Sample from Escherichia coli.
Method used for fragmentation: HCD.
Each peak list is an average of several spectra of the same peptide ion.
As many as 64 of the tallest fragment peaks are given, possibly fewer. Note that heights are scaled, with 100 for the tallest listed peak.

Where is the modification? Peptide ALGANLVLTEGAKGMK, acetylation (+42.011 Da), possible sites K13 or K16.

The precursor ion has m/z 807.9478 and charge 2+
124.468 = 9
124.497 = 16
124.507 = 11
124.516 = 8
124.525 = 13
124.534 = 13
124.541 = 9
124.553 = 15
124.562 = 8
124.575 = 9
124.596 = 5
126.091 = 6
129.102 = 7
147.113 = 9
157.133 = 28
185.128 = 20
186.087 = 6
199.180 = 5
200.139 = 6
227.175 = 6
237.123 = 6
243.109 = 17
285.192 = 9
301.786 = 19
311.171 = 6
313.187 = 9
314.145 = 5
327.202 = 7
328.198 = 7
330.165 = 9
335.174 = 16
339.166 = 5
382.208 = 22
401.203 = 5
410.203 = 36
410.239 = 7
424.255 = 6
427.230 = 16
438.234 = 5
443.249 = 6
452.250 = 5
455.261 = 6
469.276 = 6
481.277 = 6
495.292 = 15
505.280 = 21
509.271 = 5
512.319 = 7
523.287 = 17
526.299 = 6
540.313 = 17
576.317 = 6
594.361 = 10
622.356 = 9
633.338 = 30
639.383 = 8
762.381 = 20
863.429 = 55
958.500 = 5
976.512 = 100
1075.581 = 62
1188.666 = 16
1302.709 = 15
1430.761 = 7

Judged by y1 at 147.113 and y3 at 335.174, the fit is to K13 and not to K16. The modification resides on K13; written in full, ALGANLVLTEGAK(ac)GMK.

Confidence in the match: high, 99%
Peak assignments:
- 147.113: y1 +K
- 335.174: y3 +GM
- 505.280: y4 +K(ac)
- 576.317: y5 +A
- 633.338: y6 +G
- 762.381: y7 +E
- 863.429: y8 +T
- 976.512: y9 +L
- 1075.581: y10 +V
- 1188.666: y11 +L
- 1302.709: y12 +N
- 1430.761: y14 +GA
- 185.128: b2 +AL
- 313.187: b4 +GA
- 427.230: b5 +N
- 540.313: b6 +L
- 639.383: b7 +V
- 129.102: y1-H2O
- 958.500: y9-H2O
- 410.203: b5-NH3
- 523.287: b6-NH3
- 622.356: b7-NH3
- 157.133: a2
- 285.192: a4
- 512.319: a6
- 186.087: internal AN
- 243.109: internal GAN
- 327.202: internal NLV
- 401.203: internal LTEG
- 443.249: internal VLTE
- 126.091: imm(K(ac)-NH3)